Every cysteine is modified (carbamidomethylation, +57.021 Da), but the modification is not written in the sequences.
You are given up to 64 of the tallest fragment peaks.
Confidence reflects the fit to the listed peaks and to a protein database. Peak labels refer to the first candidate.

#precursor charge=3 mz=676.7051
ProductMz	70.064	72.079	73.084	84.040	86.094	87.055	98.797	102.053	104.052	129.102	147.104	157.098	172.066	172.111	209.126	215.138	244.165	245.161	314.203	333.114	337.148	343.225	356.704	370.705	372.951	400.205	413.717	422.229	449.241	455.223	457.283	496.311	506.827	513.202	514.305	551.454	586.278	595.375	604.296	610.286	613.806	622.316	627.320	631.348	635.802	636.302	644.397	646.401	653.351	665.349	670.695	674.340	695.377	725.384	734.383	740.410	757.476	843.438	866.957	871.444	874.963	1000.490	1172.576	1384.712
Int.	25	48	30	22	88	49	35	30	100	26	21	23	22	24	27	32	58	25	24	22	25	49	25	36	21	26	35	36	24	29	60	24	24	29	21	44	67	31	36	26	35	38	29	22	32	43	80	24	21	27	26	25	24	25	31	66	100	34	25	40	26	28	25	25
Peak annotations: no ion series assigned
Interpretation: no confident match

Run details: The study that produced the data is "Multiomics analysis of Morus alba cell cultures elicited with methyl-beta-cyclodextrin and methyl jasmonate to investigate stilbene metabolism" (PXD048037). Derived from Morus alba. The sample: material: suspension culture cells; extract: total protein, phenol extraction, tryptic digest; treatment: control (unelicited); time: 72 h. The proteins underwent trypsin digestion. Acquisition: CID on 6550 iFunnel Q-TOF LC/MS.